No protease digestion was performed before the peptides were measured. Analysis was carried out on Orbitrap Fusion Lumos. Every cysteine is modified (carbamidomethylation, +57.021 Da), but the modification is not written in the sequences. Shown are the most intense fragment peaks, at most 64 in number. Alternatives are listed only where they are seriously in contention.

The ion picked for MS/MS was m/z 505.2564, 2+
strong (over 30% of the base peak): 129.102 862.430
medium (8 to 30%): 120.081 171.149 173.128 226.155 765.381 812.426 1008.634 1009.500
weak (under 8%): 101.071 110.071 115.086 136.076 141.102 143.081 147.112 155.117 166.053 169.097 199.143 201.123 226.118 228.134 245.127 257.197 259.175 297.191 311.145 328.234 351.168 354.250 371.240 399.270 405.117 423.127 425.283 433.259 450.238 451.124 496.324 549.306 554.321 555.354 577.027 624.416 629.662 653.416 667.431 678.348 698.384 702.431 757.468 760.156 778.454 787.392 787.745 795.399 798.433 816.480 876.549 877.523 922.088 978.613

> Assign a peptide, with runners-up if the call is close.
{"FPSEVVGKM[Oxidation]": "99%"}

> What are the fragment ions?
{"immonium F": 120.08, "y1": 166.05, "b2": 245.13, "y3": 351.17, "y4": 450.24, "y5": 549.31, "y6": 678.35, "y7": 765.38, "y8-CH4SO": 798.43, "y8": 862.43, "precursor": 1009.50}

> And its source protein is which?
Telomere-associated protein RIF1 (RIF1, Q5UIP0), residues 128 to 136.

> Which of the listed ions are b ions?
b2.